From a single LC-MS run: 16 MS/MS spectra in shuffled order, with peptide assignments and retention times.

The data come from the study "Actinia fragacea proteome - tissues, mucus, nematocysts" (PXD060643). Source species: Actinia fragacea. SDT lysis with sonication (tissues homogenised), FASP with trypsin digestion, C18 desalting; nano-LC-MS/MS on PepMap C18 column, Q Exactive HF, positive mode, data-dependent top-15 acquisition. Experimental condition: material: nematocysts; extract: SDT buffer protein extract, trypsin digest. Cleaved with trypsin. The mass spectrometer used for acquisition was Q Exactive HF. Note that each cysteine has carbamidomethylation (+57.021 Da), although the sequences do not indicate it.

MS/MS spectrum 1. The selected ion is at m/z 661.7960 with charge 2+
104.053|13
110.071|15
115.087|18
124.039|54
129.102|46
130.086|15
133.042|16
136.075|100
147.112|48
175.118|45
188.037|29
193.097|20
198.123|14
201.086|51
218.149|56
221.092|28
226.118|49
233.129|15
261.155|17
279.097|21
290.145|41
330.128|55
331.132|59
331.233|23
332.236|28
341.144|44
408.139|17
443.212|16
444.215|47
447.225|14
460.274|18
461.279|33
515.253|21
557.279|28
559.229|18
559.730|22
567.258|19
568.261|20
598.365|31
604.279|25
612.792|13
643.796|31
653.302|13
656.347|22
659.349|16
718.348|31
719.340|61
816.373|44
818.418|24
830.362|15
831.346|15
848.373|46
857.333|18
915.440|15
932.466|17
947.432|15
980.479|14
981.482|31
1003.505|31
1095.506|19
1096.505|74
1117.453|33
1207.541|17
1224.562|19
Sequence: YDEVCVGNNPR (confidence 0.99)
Assigned peaks: imm C(cam) at 133.042, imm Y at 136.075, y1 at 175.118, b2 at 279.097, b3 at 408.139, y5 at 557.279, y6 at 656.347, y7 at 816.373, y8 at 915.440
RT: 24.2 min

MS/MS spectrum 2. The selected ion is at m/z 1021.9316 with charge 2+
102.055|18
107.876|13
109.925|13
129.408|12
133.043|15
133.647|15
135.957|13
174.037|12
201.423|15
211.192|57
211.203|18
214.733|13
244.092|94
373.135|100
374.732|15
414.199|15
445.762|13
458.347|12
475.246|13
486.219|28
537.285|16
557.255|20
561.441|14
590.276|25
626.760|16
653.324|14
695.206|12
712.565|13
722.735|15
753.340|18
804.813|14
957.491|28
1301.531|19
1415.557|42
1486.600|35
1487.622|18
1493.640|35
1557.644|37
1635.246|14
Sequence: NEEIAANNSM[+15.9949]EAYDEAQK (confidence 0.99)
Assigned peaks: imm E at 102.055, b2 at 244.092, b3 at 373.135, y4 at 475.246, b4 at 486.219, b5 at 557.255, y5 at 590.276, y6 at 753.340, y11 at 1301.531, y13 at 1486.600, y14-CH4SO at 1493.640, y14 at 1557.644
RT: 28.7 min

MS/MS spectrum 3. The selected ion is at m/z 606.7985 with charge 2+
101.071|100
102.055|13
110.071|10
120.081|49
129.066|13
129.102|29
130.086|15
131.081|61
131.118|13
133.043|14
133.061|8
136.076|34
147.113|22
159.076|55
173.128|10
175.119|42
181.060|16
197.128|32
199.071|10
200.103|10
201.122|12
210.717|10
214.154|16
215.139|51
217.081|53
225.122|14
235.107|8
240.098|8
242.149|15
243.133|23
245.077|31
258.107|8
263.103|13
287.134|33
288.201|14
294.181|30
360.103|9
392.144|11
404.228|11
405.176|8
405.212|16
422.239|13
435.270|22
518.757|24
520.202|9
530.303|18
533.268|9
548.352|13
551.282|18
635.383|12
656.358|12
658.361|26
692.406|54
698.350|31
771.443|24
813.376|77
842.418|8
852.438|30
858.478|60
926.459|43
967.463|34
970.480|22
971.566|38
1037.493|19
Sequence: SAQIDFEQFK (confidence 0.99)
Assigned peaks: imm Q at 101.071, imm E at 102.055, imm F at 120.081, y1-H2O at 129.102, y1-NH3 at 130.086, a2 at 131.081, y1 at 147.113, b2 at 159.076, b3 at 287.134, y2 at 294.181, internal-DFE at 392.144, y3-H2O at 404.228, internal-FEQ at 405.176, y3-NH3 at 405.212, y3 at 422.239, y8-H2O(2+) at 518.757, internal-DFEQ at 520.202, y4-H2O at 533.268, y4 at 551.282, y5 at 698.350, y6 at 813.376, y7 at 926.459, y8-NH3 at 1037.493
Probably mixed in: EILSLQNQLR (2+, m/z 607.35): y1 at 175.119, b2 at 243.133, y2 at 288.201, y4 at 530.303, y5 at 658.361, y6 at 771.443, y7 at 858.478, y8 at 971.566
RT: 49.4 min

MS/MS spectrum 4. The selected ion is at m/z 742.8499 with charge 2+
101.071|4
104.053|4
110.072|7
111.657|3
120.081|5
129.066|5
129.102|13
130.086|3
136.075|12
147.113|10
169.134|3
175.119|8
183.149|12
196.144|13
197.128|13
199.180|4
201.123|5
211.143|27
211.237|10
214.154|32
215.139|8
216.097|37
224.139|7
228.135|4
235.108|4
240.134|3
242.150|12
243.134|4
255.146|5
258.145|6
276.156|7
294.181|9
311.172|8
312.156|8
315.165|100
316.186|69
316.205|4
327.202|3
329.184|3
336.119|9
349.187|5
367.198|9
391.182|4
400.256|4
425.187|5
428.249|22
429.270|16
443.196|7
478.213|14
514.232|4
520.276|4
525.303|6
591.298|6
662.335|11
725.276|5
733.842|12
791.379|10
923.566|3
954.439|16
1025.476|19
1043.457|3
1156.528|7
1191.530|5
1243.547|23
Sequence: QISMAYEALSDEK (confidence 0.99)
Assigned peaks: a1 at 101.071, imm M at 104.053, y1-H2O at 129.102, y1-NH3 at 130.086, imm Y at 136.075, y1 at 147.113, a2 at 214.154, b2-H2O at 224.139, b2 at 242.150, y2-H2O at 258.145, y2 at 276.156, b3-H2O at 311.172, b3-NH3 at 312.156, b3 at 329.184, y3 at 391.182, b4-NH3 at 443.196, y4 at 478.213, b5-NH3 at 514.232, y5 at 591.298, y6 at 662.335, precursor-H2O(2+) at 733.842, y7 at 791.379, y8 at 954.439, y9 at 1025.476, y10 at 1156.528, b11-H2O at 1191.530, y11 at 1243.547
RT: 47.5 min

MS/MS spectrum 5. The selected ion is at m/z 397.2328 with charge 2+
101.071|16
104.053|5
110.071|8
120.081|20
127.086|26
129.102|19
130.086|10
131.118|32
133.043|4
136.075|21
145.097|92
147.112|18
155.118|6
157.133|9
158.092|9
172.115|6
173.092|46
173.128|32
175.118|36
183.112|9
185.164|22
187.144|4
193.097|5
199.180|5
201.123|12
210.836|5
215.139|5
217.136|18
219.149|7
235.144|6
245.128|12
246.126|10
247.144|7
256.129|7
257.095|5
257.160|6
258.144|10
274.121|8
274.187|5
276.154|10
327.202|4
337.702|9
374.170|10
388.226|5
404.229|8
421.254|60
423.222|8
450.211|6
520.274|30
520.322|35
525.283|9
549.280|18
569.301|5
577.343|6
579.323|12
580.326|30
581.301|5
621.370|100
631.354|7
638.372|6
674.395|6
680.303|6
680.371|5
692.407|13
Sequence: TATVFVR (confidence 0.99)
Assigned peaks: imm F at 120.081, a2 at 145.097, y1-NH3 at 158.092, b2 at 173.092, internal-TV-CO at 173.128, y1 at 175.118, internal-TV-H2O at 183.112, internal-TV at 201.123, internal-VF-CO at 219.149, internal-VF at 247.144, b3-H2O at 256.129, y2-NH3 at 257.160, y2 at 274.187, y6-H2O(2+) at 337.702, precursor-H2O(2+) at 388.226, y3-NH3 at 404.229, y3 at 421.254, b5 at 520.274, y4 at 520.322, y5 at 621.370, y6-H2O at 674.395, y6 at 692.407
RT: 25.2 min

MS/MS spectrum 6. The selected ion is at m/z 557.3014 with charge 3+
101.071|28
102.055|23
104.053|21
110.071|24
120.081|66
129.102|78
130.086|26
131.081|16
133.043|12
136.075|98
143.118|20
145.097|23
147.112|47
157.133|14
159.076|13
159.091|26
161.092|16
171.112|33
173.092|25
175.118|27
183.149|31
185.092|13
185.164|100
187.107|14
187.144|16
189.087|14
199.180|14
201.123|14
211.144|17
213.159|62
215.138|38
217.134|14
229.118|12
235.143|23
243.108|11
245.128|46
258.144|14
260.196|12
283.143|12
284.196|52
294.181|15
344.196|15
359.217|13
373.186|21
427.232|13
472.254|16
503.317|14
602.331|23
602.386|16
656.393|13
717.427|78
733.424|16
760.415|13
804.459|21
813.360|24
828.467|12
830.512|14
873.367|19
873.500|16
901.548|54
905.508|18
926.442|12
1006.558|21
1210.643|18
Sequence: IGSTTGFTTAMVDKLK (confidence 0.99)
Assigned peaks: imm M at 104.053, imm F at 120.081, y1-H2O at 129.102, y1-NH3 at 130.086, a2 at 143.118, y1 at 147.112, b2 at 171.112, b3 at 258.144, y2 at 260.196, y4 at 503.317, y5 at 602.386, y6 at 733.424, y7 at 804.459, y8 at 905.508, y9 at 1006.558, y11 at 1210.643
RT: 75.7 min

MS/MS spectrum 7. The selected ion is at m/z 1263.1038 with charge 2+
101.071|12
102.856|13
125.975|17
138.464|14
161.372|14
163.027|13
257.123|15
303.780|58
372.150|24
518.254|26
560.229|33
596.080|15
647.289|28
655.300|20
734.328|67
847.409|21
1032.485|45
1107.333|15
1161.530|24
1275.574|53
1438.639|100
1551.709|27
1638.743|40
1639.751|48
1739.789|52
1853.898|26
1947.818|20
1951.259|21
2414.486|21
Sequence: STQQDLLTSIYNEGQISEANDAK (confidence 0.99)
Assigned peaks: imm Q at 101.071, internal-QQ at 257.123, internal-QQD at 372.150, y5 at 518.254, b5 at 560.229, y6 at 647.289, b6-H2O at 655.300, y7 at 734.328, y8 at 847.409, y10 at 1032.485, y11 at 1161.530, y12 at 1275.574, y13 at 1438.639, y14 at 1551.709, y15 at 1638.743, y15 isotope at 1639.751, y16 at 1739.789
RT: 73.5 min

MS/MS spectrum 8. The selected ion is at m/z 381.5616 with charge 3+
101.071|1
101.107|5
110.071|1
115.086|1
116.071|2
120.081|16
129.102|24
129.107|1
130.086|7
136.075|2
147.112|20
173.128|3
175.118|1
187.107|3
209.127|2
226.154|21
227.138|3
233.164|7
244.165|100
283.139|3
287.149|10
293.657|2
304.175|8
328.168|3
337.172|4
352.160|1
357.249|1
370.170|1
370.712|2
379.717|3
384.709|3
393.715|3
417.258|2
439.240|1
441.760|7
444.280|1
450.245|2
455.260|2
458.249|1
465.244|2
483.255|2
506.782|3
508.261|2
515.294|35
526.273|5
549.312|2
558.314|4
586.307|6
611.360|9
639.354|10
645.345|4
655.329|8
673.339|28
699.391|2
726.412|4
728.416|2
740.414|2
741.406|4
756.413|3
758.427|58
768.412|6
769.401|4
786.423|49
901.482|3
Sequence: IFRPGQSIPK (confidence 0.99)
Assigned peaks: imm Q at 101.071, imm K at 101.107, imm F at 120.081, y1-H2O at 129.102, y1-NH3 at 130.086, y1 at 147.112, y2-H2O at 226.154, y2-NH3 at 227.138, a2 at 233.164, y2 at 244.165, internal-PGQ at 283.139, internal-FR at 304.175, y3 at 357.249, internal-PGQS at 370.170, b7-H2O(2+) at 384.709, b7(2+) at 393.715, b3 at 417.258, internal-RPGQ at 439.240, y8(2+) at 441.760, y4 at 444.280, internal-FRPG at 458.249, internal-PGQSI at 483.255, y9-NH3(2+) at 506.782, y9(2+) at 515.294, b6 at 699.391, y7 at 726.412, a7 at 758.427, b7-H2O at 768.412, b7-NH3 at 769.401, b7 at 786.423
RT: 26.3 min

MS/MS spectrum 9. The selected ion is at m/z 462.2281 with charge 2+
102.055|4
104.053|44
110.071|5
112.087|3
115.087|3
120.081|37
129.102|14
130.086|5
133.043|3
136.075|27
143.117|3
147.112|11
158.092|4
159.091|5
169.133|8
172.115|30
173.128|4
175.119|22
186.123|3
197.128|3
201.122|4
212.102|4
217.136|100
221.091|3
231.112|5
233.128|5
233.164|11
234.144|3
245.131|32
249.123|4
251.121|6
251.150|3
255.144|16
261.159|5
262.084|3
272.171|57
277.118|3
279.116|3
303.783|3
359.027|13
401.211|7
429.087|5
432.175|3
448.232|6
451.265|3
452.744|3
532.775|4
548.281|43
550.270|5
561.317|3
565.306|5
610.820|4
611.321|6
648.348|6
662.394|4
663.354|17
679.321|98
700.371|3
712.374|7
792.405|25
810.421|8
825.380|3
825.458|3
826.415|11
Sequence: MLMFEPR (confidence 0.99)
Assigned peaks: imm E at 102.055, imm M at 104.053, imm R-NH3 at 112.087, imm F at 120.081, y1-NH3 at 158.092, y1 at 175.119, a2 at 217.136, b2 at 245.131, internal-FE-CO at 249.123, internal-MF-CO at 251.121, y2-NH3 at 255.144, y2 at 272.171, internal-FE at 277.118, internal-MF at 279.116, y3 at 401.211, y4 at 548.281, y5 at 679.321, y6 at 792.405
RT: 48.1 min

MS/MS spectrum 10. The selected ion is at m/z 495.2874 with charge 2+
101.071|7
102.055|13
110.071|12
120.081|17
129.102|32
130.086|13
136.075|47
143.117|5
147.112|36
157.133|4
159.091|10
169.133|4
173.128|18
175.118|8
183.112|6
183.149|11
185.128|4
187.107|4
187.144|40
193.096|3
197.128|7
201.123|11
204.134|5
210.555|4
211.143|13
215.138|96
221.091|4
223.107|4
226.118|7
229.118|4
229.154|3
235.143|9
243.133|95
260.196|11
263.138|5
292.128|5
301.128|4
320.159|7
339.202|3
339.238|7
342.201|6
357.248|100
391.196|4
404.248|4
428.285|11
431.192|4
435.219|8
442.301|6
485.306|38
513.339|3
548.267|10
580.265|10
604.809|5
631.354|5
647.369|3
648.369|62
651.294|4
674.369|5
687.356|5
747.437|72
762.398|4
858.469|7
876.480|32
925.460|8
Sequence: IEVYGAPLK (confidence 0.99)
Assigned peaks: imm E at 102.055, y1-H2O at 129.102, y1-NH3 at 130.086, imm Y at 136.075, y1 at 147.112, internal-PL-CO at 183.149, internal-YG-CO at 193.096, internal-EV-CO at 201.123, internal-PL at 211.143, a2 at 215.138, internal-YG at 221.091, internal-GAP at 226.118, internal-EV at 229.118, internal-VY-CO at 235.143, b2 at 243.133, y2 at 260.196, internal-VY at 263.138, internal-YGA at 292.128, internal-VYG at 320.159, internal-GAPL at 339.202, y3-H2O at 339.238, b3 at 342.201, y3 at 357.248, internal-VYGA at 391.196, y4 at 428.285, y5 at 485.306, y6 at 648.369, y7 at 747.437, y8-H2O at 858.469, y8 at 876.480
RT: 40.1 min

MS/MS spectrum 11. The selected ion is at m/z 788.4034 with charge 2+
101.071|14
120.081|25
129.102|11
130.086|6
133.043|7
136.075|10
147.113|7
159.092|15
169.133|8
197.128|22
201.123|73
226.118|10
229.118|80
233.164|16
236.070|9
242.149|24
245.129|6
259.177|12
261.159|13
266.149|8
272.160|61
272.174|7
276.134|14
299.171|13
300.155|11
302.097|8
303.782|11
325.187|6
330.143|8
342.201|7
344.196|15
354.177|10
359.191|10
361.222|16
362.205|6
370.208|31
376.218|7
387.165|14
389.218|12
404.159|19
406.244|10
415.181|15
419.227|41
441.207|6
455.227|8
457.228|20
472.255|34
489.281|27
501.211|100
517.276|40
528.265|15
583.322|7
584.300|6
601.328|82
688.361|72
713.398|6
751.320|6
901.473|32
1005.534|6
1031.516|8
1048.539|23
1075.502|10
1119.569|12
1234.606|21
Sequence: DIIDAFNVSPQQTK (confidence 0.99)
Assigned peaks: imm Q at 101.071, imm F at 120.081, y1-H2O at 129.102, y1-NH3 at 130.086, y1 at 147.113, a2 at 201.123, internal-PQ at 226.118, b2 at 229.118, internal-IDA at 300.155, b3 at 342.201, internal-PQQ at 354.177, y3-NH3 at 359.191, y3 at 376.218, internal-SPQQ at 441.207, internal-PQQT at 455.227, b4 at 457.228, b5 at 528.265, y5-H2O at 583.322, y5-NH3 at 584.300, y5 at 601.328, y6 at 688.361, y8 at 901.473, y9-NH3 at 1031.516, y9 at 1048.539, y10 at 1119.569, y11 at 1234.606
RT: 61.9 min

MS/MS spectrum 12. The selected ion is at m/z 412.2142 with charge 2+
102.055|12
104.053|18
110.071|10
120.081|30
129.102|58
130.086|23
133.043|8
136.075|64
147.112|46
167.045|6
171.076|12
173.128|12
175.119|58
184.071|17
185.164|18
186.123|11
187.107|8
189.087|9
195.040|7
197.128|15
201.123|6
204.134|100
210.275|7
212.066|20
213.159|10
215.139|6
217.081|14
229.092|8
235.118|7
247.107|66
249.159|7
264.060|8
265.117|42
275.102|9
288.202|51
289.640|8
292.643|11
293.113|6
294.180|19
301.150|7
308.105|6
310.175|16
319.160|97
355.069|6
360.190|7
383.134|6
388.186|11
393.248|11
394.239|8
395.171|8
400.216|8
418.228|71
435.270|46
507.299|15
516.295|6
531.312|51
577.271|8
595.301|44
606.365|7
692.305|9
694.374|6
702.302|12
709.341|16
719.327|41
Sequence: EYLVDGK (confidence 0.99)
Assigned peaks: a1 at 102.055, y1-H2O at 129.102, y1-NH3 at 130.086, imm Y at 136.075, y1 at 147.112, internal-LV-CO at 185.164, y2-H2O at 186.123, y2-NH3 at 187.107, y2 at 204.134, internal-LV at 213.159, a2 at 265.117, b2-H2O at 275.102, b2 at 293.113, y3-H2O at 301.150, y3 at 319.160, b3-H2O at 388.186, y4-H2O at 400.216, y4 at 418.228, y5 at 531.312, y6 at 694.374
RT: 22.6 min

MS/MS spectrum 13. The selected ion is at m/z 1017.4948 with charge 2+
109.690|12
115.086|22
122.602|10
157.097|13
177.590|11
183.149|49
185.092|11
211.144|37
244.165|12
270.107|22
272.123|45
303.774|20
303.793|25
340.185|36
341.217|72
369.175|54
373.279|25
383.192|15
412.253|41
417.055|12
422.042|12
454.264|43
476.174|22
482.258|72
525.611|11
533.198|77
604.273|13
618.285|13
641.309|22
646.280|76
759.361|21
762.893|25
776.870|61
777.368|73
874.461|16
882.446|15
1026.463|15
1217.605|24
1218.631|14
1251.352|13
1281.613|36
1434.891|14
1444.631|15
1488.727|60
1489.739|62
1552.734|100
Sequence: VGDPLPSSPM[+15.9949]YVFTDAPPK (confidence 0.99)
Assigned peaks: b2 at 157.097, y2 at 244.165, internal-GDP at 270.107, b3 at 272.123, y3 at 341.217, b4 at 369.175, internal-GDPL at 383.192, y4 at 412.253, a5 at 454.264, b5 at 482.258, y11(2+) at 641.309, y14(2+) at 776.870, y14(2+) isotope at 777.368, y8 at 874.461, y11 at 1281.613, y14-CH4SO at 1488.727, y14-CH4SO isotope at 1489.739, y14 at 1552.734
RT: 62.5 min

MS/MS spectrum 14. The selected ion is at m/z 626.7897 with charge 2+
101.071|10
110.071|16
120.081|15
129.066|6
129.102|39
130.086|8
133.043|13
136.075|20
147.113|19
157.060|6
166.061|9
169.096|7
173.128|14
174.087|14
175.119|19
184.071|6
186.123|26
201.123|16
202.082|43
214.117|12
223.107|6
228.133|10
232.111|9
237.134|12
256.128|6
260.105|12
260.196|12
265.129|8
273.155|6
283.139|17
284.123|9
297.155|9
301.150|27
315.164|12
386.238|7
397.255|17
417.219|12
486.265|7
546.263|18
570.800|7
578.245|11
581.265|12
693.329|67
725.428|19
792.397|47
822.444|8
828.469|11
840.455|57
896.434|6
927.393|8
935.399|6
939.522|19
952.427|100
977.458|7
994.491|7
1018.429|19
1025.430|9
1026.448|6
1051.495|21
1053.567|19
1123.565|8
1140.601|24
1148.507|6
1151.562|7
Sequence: NSVCVFEQNR (confidence 0.99)
Assigned peaks: imm Q at 101.071, imm F at 120.081, imm C(cam) at 133.043, a2 at 174.087, y1 at 175.119, b2-H2O at 184.071, b2 at 202.082, internal-VC-CO at 232.111, internal-VC at 260.105, a3 at 273.155, b3-H2O at 283.139, b3-NH3 at 284.123, b3 at 301.150, y3 at 417.219, y4 at 546.263, y5 at 693.329, y6 at 792.397, y7-NH3 at 935.399, y7 at 952.427, y8 at 1051.495
RT: 29.5 min

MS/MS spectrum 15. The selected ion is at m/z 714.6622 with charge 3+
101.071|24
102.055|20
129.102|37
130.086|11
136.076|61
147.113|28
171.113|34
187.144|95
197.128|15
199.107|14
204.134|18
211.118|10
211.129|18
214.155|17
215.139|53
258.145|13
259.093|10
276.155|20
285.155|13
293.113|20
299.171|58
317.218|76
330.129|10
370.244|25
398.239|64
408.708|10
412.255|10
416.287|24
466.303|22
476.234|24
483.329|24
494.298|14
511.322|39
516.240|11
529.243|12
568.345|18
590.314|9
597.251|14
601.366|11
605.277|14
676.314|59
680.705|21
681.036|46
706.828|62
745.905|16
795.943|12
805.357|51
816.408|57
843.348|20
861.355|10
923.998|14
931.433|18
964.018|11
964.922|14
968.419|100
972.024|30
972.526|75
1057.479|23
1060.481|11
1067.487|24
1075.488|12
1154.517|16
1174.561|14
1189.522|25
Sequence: TLEEKDSNASVYEAEAEEK (confidence 0.99)
Assigned peaks: imm E at 102.055, y1-H2O at 129.102, y1-NH3 at 130.086, imm Y at 136.076, y1 at 147.113, a2 at 187.144, b2-H2O at 197.128, b2 at 215.139, y2-H2O at 258.145, y2 at 276.155, internal-EAE at 330.129, y4 at 476.234, b10-H2O(2+) at 529.243, y5 at 605.277, y6 at 676.314, y7 at 805.357, y8 at 968.419, b10-H2O at 1057.479, y9 at 1067.487, b10 at 1075.488, y10 at 1154.517, b11 at 1174.561
RT: 31.2 min

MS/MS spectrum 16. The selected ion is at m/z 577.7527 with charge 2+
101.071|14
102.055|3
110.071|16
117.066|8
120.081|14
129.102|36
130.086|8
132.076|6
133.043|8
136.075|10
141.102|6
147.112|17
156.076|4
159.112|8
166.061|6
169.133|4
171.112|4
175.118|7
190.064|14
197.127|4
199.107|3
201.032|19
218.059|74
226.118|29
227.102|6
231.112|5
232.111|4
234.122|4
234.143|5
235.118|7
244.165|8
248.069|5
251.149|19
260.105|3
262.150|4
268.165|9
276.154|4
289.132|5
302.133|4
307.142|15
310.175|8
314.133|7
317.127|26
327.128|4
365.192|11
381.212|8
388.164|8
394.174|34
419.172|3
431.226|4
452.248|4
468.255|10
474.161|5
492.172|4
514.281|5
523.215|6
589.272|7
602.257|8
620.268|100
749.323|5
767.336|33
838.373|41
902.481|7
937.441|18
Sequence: GCVAFPESCK (confidence 0.99)
Assigned peaks: imm E at 102.055, imm F at 120.081, y1-H2O at 129.102, y1-NH3 at 130.086, imm C(cam) at 133.043, y1 at 147.112, internal-VA at 171.112, a2 at 190.064, internal-PE-CO at 199.107, b2 at 218.059, internal-PE at 227.102, internal-CV-CO at 232.111, internal-SC at 248.069, internal-CV at 260.105, a3 at 289.132, y2 at 307.142, internal-PES at 314.133, b3 at 317.127, b4 at 388.164, y3 at 394.174, internal-PESC at 474.161, y4 at 523.215, y5-H2O at 602.257, y5 at 620.268, y6-H2O at 749.323, y6 at 767.336, y7 at 838.373, y8 at 937.441
RT: 28.2 min